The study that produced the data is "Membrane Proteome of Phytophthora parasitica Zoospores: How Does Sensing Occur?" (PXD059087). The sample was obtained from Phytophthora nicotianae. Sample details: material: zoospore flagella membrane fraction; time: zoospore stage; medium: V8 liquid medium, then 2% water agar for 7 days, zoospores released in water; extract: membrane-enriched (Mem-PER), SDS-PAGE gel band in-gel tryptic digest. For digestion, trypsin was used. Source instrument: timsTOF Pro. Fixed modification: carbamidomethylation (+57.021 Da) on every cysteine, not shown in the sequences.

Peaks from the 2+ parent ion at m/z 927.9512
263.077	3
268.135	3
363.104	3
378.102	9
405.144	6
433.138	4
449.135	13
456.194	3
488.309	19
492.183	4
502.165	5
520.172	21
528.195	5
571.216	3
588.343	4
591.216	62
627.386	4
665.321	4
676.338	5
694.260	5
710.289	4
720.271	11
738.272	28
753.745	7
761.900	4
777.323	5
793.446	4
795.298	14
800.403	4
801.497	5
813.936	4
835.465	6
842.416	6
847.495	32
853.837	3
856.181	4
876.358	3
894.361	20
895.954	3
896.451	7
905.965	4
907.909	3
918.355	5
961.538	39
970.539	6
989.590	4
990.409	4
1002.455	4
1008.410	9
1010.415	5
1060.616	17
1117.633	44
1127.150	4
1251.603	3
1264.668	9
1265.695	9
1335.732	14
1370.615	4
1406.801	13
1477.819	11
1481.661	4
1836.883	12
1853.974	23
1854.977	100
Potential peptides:
- DDM[+15.9949]AAAFGVNPYVIVEK [0.99]
PTMs: oxidation on M3
Calculated monoisotopic mass: 1853.8870 Da
Precursor mass error: +0.5 ppm
Explained intensity: 55%
Cleavages seen: 9 of 16
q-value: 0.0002
Residues whose order the peaks leave open: D1-M3, P11-V13, I14-K17
Labelled peaks:
  378.102 b3+
  405.144 DM[+15.9949]AA internal
  449.135 b4+
  488.309 y4+
  502.165 b5-H2O+
  520.172 b5+
  591.216 b6+
  720.271 b7-H2O+
  738.272 b7+
  795.298 b8+
  847.495 y7+
  876.358 b9-H2O+
  894.361 b9+
  895.954 precursor-CH4SO++
  896.451 precursor-CH4SO++ isotope
  961.538 y8+
  990.409 b10-H2O+
  1008.410 b10+
  1060.616 y9+
  1117.633 y10+
  1335.732 y12+
  1477.819 y14+